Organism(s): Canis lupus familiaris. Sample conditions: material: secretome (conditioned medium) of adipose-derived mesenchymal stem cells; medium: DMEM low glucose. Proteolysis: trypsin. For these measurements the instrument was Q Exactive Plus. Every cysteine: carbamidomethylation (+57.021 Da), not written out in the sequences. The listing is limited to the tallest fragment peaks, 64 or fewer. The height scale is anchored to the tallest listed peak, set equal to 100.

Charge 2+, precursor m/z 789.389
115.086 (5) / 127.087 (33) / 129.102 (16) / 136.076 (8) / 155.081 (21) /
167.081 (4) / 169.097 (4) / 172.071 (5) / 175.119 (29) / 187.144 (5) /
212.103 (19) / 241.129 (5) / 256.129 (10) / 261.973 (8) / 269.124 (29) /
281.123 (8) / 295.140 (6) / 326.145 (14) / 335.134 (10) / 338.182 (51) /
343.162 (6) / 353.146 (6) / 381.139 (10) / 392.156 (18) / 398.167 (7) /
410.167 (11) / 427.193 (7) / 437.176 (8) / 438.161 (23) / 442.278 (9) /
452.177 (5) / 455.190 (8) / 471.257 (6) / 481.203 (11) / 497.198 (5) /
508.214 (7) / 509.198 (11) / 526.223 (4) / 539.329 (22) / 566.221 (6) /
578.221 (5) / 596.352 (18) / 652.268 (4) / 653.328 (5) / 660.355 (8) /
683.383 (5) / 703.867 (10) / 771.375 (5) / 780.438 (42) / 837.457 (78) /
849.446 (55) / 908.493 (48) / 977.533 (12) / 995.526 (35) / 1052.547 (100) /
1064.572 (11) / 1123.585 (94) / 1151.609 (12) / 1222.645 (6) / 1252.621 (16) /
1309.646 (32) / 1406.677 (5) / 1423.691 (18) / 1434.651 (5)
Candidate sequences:
1. GPNGEAGSAGPSGPPGLR (0.99)
Modified residues: none
Elemental formula: C65H104N22O24
Share of listed intensity explained: 69%
Bond coverage: 14 of 17
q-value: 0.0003
Precursor neutral mass: 1576.763 Da
Residues whose order the peaks leave open: G1-P2, P15-L17
Ion assignments: 127.087: a2, 155.081: b2, 172.071: NG internal, 175.119: y1, 212.103: PN internal, 241.129: a3, 269.124: b3, 326.145: b4, 398.167: PNGE internal, 427.193: a5, 437.176: b5-H2O, 438.161: b5-NH3, 442.278: y4, 455.190: b5, 508.214: b6-H2O, 509.198: b6-NH3, 526.223: b6, 539.329: y5, 566.221: b7-NH3, 596.352: y6, 652.268: b8-H2O, 683.383: y7, 780.438: y8, 837.457: y9, 908.493: y10, 995.526: y11, 1052.547: y12, 1123.585: y13, 1252.621: y14, 1309.646: y15, 1406.677: y16-NH3, 1423.691: y16
Further peaks fit a co-eluting peptide: GDSPASSKPVSIDYR [z=2] - 338.182: y2, 653.328: y5, 849.446: y7, 1064.572: y9, 1151.609: y10, 1222.645: y11